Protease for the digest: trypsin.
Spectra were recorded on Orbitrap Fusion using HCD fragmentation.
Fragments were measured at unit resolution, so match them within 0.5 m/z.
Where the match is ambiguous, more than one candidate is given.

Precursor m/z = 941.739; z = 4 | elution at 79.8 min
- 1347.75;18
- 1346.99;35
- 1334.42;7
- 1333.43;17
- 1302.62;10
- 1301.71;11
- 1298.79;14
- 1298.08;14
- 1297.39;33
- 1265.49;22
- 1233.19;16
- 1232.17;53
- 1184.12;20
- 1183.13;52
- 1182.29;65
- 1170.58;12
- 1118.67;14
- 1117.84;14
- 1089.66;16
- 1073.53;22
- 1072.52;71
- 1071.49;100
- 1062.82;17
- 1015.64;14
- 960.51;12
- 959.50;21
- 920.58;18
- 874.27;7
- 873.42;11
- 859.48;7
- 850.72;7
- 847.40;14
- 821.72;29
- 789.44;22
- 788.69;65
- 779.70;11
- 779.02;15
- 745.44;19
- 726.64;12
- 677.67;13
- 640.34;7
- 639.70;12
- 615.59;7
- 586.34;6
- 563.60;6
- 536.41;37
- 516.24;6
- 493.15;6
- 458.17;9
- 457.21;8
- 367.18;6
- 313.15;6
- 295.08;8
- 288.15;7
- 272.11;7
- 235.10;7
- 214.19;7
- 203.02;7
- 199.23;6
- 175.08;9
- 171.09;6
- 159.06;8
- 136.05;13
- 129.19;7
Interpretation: VATSLREHIK(+43.01)LHNMEDLFGEVMVPTEEVVEIR
Reliability: long shot
Precursor neutral mass: 3762.927 Da
Fragment annotation:
y1	175.08
y2	288.15
y4	516.24
y5	615.59
y7	873.42
y9	1071.49
y9++	536.41
y10	1170.58
y11	1301.71
b2	171.09
b3	272.11
b16++	959.50
b16+++	640.34
b18++	1089.66
b20++	1182.29
b20+++	788.69
b21++	1232.17
b22++	1297.39
b23++	1346.99
y7 iso1	874.27
y9 iso1	1072.52
y11 iso1	1302.62